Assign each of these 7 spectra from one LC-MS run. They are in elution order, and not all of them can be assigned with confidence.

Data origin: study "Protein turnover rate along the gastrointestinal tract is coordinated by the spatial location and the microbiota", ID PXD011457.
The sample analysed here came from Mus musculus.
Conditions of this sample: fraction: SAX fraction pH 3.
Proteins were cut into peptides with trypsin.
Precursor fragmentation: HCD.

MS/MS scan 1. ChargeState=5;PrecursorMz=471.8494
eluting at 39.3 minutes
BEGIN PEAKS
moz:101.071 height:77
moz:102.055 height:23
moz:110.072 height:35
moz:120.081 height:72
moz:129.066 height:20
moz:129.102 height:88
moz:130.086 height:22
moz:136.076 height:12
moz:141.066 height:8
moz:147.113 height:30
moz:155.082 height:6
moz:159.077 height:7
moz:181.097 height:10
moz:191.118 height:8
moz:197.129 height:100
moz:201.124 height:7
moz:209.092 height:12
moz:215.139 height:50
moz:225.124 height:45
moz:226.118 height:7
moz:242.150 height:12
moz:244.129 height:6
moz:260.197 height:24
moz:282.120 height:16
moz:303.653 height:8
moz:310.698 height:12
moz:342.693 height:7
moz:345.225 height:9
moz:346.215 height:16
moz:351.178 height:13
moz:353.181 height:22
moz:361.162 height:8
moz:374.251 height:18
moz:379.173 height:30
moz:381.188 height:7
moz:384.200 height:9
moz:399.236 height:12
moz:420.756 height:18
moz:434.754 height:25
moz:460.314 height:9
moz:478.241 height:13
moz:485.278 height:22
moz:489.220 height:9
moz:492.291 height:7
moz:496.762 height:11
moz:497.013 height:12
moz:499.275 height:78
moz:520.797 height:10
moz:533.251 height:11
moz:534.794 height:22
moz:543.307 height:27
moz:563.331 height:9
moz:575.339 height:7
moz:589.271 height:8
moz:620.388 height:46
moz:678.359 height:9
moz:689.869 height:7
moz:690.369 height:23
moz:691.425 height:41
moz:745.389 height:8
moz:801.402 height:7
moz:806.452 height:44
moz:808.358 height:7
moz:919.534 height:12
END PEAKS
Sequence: ELQPGSHVQSDKEIDAFVRAK picked at isotope +1 [90%]
Chemical formula: C102H164N30O34; Monoisotopic mass: 2353.2026 Da; Backbone bonds with an ion: 7 of 20; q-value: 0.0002; Protein match: Choline dehydrogenase, mitochondrial (Chdh, Q8BJ64); Protein's organism: Mus musculus; Measured neutral mass: 2354.211 Da (M+1 peak); Order not fixed by the main ion series: E1-Q9, S10-E13, F17-V18, R19-A20
Assigned peaks:
- imm(Q), 101.071
- a1+, 102.055
- imm(H), 110.072
- imm(F), 120.081
- y1-H2O+, 129.102
- y1-NH3+, 130.086
- y1+, 147.113
- y2-NH3+, 201.124
- a2+, 215.139
- b2-H2O+, 225.124
- int GSH, 282.120
- y5++, 310.698
- y6++, 346.215
- b3-H2O+, 353.181
- y3+, 374.251
- int PGSH, 379.173
- int GSHV, 381.188
- int PGSHV, 478.241
- y5+, 620.388
- y12++, 689.869
- y12++ M+1, 690.369
- y6+, 691.425
- y13-NH3++, 745.389
- y7+, 806.452
- y8+, 919.534

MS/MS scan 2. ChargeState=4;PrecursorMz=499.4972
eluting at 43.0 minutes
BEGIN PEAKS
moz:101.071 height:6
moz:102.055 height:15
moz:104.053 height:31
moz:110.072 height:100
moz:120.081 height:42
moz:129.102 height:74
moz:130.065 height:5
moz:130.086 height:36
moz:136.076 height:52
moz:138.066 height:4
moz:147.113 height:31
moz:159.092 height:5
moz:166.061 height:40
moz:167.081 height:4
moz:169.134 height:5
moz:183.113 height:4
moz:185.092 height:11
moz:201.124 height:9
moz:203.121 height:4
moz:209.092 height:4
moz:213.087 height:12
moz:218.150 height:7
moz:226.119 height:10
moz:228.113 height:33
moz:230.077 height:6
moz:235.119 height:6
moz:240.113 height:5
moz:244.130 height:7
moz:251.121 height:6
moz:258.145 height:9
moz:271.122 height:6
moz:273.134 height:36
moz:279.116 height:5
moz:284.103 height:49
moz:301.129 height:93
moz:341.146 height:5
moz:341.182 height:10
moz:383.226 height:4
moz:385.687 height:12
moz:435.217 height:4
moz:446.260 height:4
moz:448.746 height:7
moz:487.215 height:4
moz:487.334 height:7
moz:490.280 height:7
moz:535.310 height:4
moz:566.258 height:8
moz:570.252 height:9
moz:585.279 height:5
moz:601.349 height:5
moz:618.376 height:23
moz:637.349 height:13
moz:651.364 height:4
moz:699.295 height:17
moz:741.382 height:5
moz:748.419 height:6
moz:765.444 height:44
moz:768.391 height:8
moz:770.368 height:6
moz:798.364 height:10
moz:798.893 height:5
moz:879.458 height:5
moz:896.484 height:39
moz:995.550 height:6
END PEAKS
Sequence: YHPDKGGDEVMFMRIAK picked at isotope +1 [99%]
Chemical formula: C88H136N24O25S2; Monoisotopic mass: 1992.9550 Da; Backbone bonds with an ion: 10 of 16; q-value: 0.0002; Protein match: Translocation protein SEC63 homolog (Sec63, Q8VHE0); Protein's organism: Mus musculus; Measured neutral mass: 1993.960 Da (M+1 peak); Order not fixed by the main ion series: Y1-H2, K5-E9, R14-I15
Assigned peaks:
- imm(E), 102.055
- imm(M), 104.053
- imm(H), 110.072
- imm(F), 120.081
- y1-H2O+, 129.102
- y1-NH3+, 130.086
- imm(Y), 136.076
- y1+, 147.113
- int PD-CO, 185.092
- y2-NH3+, 201.124
- int PD, 213.087
- y2+, 218.150
- int GGD, 230.077
- int HP, 235.119
- int DK, 244.130
- int MF-CO, 251.121
- a2+, 273.134
- int MF, 279.116
- b2+, 301.129
- int PDK, 341.182
- y6++, 383.226
- int FMR, 435.217
- y7++, 448.746
- y4+, 487.334
- int MFMR, 566.258
- int PDKGGD, 570.252
- y5-NH3+, 601.349
- y5+, 618.376
- y13++, 741.382
- y6-NH3+, 748.419
- y6+, 765.444
- y14++, 798.893
- y7-NH3+, 879.458
- y7+, 896.484
- y8+, 995.550

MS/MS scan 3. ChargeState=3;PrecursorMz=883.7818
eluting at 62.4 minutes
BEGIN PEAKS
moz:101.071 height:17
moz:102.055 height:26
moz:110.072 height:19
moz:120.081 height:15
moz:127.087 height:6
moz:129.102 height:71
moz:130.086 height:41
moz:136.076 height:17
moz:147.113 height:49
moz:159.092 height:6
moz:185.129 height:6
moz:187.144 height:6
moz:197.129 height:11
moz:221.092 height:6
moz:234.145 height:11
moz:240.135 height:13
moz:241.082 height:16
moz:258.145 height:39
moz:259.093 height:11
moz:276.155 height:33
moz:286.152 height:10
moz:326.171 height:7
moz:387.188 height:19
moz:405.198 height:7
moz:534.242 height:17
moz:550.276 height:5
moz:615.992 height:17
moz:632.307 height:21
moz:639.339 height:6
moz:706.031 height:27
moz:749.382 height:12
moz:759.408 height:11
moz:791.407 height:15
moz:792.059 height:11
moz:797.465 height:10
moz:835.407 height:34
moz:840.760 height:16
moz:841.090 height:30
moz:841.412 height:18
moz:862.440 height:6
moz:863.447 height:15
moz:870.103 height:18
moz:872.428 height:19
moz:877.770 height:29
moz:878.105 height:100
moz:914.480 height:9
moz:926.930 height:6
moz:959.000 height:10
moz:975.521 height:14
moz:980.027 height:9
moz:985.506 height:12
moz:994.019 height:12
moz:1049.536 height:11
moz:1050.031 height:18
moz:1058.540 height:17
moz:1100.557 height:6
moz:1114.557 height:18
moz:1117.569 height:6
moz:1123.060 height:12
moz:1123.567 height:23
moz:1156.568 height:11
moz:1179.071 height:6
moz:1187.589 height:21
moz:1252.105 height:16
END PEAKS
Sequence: KVLTEMGPPYATQQELASFHSVSK picked at isotope +1 [35%] or KVLTEMGPPYATQ[+0.9840]QELASFHSVSK [30%] or KVLTEMGPPYATQQ[+0.9840]ELASFHSVSK [25%] or none of these [10%]
Protein match: Alanine aminotransferase 1 (Gpt, Q8QZR5); Protein's organism: Mus musculus; Measured neutral mass: 2648.324 Da (M+1 peak)
Assigned peaks, taking the likeliest candidate:
- imm(Q), 101.071
- imm(E), 102.055
- imm(H), 110.072
- imm(F), 120.081
- y1-H2O+, 129.102
- y1-NH3+, 130.086
- imm(Y), 136.076
- y1+, 147.113
- y2+, 234.145
- b10-NH3++, 550.276
- b7+, 759.408
- y7+, 791.407
- y8+, 862.440
- y8+ M+1, 863.447
- prec-NH3+++, 877.770
- prec-NH3+++ M+1, 878.105
- y9+, 975.521
- y23-NH3++, 1252.105

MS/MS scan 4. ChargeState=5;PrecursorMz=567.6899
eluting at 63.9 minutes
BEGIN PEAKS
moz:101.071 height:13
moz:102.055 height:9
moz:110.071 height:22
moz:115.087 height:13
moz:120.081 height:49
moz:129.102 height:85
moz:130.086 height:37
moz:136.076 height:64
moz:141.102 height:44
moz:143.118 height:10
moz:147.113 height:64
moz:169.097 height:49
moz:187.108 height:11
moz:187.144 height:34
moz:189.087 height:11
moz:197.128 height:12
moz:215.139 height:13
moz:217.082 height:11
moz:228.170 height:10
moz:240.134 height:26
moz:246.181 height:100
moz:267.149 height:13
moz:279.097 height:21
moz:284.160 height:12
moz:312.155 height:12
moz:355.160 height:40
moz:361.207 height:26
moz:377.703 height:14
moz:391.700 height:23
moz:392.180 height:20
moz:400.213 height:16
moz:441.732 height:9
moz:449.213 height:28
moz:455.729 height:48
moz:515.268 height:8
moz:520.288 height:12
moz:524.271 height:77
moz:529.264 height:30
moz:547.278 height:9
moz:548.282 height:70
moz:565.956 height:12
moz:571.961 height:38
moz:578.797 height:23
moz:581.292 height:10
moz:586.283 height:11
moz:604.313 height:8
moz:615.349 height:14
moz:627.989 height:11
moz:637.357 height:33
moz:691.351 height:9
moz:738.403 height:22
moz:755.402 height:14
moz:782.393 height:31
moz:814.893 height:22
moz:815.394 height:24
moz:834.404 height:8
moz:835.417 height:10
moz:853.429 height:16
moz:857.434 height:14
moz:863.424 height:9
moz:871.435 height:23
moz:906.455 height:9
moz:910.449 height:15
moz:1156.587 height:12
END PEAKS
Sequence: RYEVPHQFVKDGN[+0.9840]GIPAADTLYDVK picked at isotope +1 [90%]
Chemical formula: C128H193N33O40; Monoisotopic mass: 2832.4083 Da; Backbone bonds with an ion: 15 of 24; Protein match: Sucrase-isomaltase, intestinal (Sis, F8VQM5); Protein's organism: Mus musculus; Measured neutral mass: 2833.413 Da (M+1 peak); Order not fixed by the main ion series: R1-E3, P5-H6, K10-G14, P16-A18
Assigned peaks:
- imm(Q), 101.071
- imm(E), 102.055
- imm(H), 110.071
- imm(F), 120.081
- y1-H2O+, 129.102
- y1-NH3+, 130.086
- imm(Y), 136.076
- int PA-CO, 141.102
- y1+, 147.113
- int PA, 169.097
- int TL-CO, 187.144
- int DT-CO, 189.087
- int VP, 197.128
- int TL, 215.139
- int DT, 217.082
- y2-H2O+, 228.170
- int PAA, 240.134
- y2+, 246.181
- int YD, 279.097
- int PAAD, 355.160
- y3+, 361.207
- b6++, 391.700
- int YEV, 392.180
- b3+, 449.213
- b7++, 455.729
- a4+, 520.288
- y4+, 524.271
- b8++, 529.264
- b4+, 548.282
- b9++, 578.797
- b15+++, 581.292
- y5+, 637.357
- b11-H2O++, 691.351
- y6+, 738.403
- b6+, 782.393
- b14++, 814.893
- b14++ M+1, 815.394
- y7-H2O+, 835.417
- y7+, 853.429
- b23+++, 863.424
- b15++, 871.435
- y8-H2O+, 906.455
- b7+, 910.449
- b9+, 1156.587

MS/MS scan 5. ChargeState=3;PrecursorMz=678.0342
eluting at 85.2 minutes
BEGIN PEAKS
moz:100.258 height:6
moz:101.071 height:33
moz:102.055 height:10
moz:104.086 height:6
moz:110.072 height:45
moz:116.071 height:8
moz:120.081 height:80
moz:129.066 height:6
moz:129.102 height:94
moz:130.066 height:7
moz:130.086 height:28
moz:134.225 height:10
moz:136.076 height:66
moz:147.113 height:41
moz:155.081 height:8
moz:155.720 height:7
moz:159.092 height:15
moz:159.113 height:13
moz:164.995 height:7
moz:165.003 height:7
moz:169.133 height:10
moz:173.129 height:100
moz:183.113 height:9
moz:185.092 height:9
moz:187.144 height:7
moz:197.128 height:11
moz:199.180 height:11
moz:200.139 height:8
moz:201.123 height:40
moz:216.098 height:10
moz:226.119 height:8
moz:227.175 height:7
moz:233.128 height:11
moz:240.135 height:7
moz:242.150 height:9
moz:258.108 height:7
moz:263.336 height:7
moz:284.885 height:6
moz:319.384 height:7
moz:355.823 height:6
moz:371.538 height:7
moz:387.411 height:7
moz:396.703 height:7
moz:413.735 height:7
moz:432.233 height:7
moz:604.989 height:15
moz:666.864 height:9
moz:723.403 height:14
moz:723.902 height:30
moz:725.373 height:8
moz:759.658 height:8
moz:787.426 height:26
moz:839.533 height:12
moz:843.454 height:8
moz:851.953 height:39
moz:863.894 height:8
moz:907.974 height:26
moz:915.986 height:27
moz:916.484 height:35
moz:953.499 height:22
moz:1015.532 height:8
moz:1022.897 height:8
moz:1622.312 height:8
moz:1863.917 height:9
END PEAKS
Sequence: SLQEQLSSARDAVERLTK picked at isotope +1 [90%]
Chemical formula: C84H147N27O31; Monoisotopic mass: 2030.0756 Da; Backbone bonds with an ion: 5 of 17; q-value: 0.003; Protein match: Golgb1 protein (Golgb1, B2RWW2); Protein's organism: Mus musculus; Measured neutral mass: 2031.081 Da (M+1 peak); Order not fixed by the main ion series: S1-L2, E4-Q5, S7-T17
Assigned peaks:
- imm(Q), 101.071
- imm(E), 102.055
- y2-NH3++, 116.071
- y1-H2O+, 129.102
- y1-NH3+, 130.086
- y1+, 147.113
- a2+, 173.129
- b2-H2O+, 183.113
- b2+, 201.123
- y12++, 666.864
- y13++, 723.403
- y13++ M+1, 723.902
- y15++, 851.953
- y16++, 915.986
- y16++ M+1, 916.484

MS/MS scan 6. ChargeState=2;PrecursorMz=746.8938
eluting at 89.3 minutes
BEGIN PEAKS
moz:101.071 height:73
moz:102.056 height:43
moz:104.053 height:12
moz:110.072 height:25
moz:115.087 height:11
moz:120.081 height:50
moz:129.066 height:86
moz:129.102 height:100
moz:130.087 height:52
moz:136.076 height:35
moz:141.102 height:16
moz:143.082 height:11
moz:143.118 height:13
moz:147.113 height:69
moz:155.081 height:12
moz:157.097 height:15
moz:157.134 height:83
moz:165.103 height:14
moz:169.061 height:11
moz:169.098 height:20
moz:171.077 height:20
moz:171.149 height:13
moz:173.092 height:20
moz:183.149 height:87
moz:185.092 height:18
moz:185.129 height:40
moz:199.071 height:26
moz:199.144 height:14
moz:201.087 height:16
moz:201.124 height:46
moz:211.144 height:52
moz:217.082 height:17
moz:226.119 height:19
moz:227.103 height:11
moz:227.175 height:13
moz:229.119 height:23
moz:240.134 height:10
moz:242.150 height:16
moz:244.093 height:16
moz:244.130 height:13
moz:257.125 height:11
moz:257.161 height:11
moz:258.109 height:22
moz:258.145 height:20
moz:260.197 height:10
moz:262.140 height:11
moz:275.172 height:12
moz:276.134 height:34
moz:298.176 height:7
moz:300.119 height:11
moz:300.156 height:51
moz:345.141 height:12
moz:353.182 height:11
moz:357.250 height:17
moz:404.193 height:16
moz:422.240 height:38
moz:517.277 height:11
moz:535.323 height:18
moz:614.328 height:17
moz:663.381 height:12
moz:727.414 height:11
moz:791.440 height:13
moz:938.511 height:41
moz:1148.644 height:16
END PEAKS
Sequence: GAESPIFQQLFQK [99%]
Chemical formula: C69H105N17O20; Monoisotopic mass: 1491.7722 Da; Backbone bonds with an ion: 10 of 12; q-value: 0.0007; Protein match: Villin-1 (Vil1, Q62468); Protein's organism: Mus musculus; Measured neutral mass: 1491.773 Da; Order not fixed by the main ion series: G1-A2, P5-I6
Assigned peaks:
- a2+, 101.071
- imm(E), 102.056
- imm(F), 120.081
- b2+, 129.066
- y1-H2O+, 129.102
- y1-NH3+, 130.087
- y1+, 147.113
- y2-H2O+, 257.161
- b3+, 258.109
- y2-NH3+, 258.145
- y2+, 275.172
- int SPI, 298.176
- b4+, 345.141
- int FQQ, 404.193
- y3+, 422.240
- int IFQQ, 517.277
- y4+, 535.323
- int PIFQQ, 614.328
- y5+, 663.381
- int PIFQQL, 727.414
- y6+, 791.440
- y7+, 938.511
- y9+, 1148.644

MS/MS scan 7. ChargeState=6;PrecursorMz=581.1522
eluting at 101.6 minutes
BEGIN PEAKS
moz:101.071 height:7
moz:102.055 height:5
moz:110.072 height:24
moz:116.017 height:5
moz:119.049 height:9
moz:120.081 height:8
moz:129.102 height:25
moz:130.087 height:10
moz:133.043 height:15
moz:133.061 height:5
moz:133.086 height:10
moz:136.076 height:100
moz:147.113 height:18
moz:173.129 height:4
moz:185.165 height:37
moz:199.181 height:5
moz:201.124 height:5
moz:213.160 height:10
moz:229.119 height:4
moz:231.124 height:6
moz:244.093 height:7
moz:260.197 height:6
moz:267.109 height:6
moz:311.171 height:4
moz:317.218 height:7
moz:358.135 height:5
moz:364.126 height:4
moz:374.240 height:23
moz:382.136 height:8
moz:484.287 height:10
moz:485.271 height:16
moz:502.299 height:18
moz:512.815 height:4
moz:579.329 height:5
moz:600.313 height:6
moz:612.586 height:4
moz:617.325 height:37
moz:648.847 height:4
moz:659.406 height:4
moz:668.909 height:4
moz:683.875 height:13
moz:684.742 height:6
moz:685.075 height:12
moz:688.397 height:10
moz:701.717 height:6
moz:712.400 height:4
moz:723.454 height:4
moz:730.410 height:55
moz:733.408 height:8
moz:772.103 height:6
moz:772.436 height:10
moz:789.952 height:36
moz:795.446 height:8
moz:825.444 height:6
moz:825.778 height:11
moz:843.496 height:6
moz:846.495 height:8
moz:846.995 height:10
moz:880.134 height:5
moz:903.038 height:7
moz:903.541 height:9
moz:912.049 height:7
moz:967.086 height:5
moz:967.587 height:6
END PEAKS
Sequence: LVVREVATRPLTQDLLKHEDC[+57.0215]YILDQGGLK picked at isotope +2 [99%]
Chemical formula: C153H255N43O47S; Monoisotopic mass: 3478.8606 Da; Backbone bonds with an ion: 16 of 29; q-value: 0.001; Protein match: Villin-1 (Vil1, Q62468); Protein's organism: Mus musculus; Measured neutral mass: 3480.870 Da (M+2 peak); Order not fixed by the main ion series: L1-V2, V3-R9, P10-D14, H18-D20
Assigned peaks:
- imm(Q), 101.071
- imm(E), 102.055
- imm(H), 110.072
- y1-H2O+, 129.102
- y1-NH3+, 130.087
- imm(C(cam)), 133.043
- imm(Y), 136.076
- y1+, 147.113
- a2+, 185.165
- int EV-CO, 201.124
- b2+, 213.160
- int EV, 229.119
- int QD, 244.093
- y2+, 260.197
- int HE, 267.109
- y3+, 317.218
- int DQGG, 358.135
- int HED-H2O, 364.126
- y4+, 374.240
- int HED, 382.136
- int VVRE, 484.287
- y5-NH3+, 485.271
- y5+, 502.299
- b9++, 512.815
- y6+, 617.325
- b12-H2O++, 659.406
- y7-H2O+, 712.400
- y7+, 730.410
- b20+++, 772.103
- b20+++ M+1, 772.436
- b14++, 789.952
- b21+++, 825.444
- b21+++ M+1, 825.778
- y8+, 843.496
- b15++, 846.495
- b15++ M+1, 846.995
- b16++, 903.038
- b16++ M+1, 903.541
- b17++, 967.086
- b17++ M+1, 967.587